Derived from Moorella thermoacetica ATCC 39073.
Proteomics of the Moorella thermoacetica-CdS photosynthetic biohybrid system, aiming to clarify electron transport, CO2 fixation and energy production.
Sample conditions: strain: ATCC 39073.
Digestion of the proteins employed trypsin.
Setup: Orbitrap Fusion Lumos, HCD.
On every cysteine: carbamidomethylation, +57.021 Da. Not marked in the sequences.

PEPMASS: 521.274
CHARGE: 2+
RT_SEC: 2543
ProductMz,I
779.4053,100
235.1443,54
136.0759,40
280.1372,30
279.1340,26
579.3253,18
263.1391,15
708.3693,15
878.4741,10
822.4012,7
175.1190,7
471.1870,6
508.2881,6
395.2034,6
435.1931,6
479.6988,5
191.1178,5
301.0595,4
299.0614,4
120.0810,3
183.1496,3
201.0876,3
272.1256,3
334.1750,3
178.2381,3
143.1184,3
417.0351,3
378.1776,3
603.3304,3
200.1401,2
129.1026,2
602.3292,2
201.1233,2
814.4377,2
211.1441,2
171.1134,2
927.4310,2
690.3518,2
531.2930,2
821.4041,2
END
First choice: YVAEALGYR - 99%
Modified residues: none
Molecular formula: C48H72N12O14
Calculated mass: 1040.5291 Da
Share of listed intensity explained: 70%
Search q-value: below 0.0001
Order not fixed by the main ion series: G7-Y8
Peak annotations:
175.12 → y1
395.20 → y3
508.29 → y4
579.33 → y5
708.37 → y6
779.41 → y7
878.47 → y8
263.14 → b2
334.18 → b3
378.18 → y3-NH3
690.35 → y6-H2O
235.14 → a2
143.12 → internal VA-CO
171.11 → internal VA
201.09 → internal AE
272.13 → internal AEA
136.08 → imm(Y)